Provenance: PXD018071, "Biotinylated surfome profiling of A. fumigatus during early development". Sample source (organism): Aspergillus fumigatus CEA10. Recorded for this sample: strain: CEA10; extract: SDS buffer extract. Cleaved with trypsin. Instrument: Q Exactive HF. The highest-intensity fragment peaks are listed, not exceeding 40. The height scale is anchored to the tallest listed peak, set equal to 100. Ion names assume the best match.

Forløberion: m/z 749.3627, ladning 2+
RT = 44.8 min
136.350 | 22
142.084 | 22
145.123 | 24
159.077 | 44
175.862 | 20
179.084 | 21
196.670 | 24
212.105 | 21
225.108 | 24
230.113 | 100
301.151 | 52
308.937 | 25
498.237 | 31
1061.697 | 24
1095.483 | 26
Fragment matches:
498.237 y4
159.077 b2 +SA
230.113 b3 +A
301.151 b4 +A
212.105 b3-H2O
ID: SAAALNETIEHVNE
ID confidence: probable, 90%
Modifications: none
Chemical formula: C62H100N18O25
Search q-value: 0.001
Taxon: Aspergillus fumigatus
Neutral mass: 1496.711 Da
Residues whose order the peaks leave open: S1-A2, L5-E10, H11-E14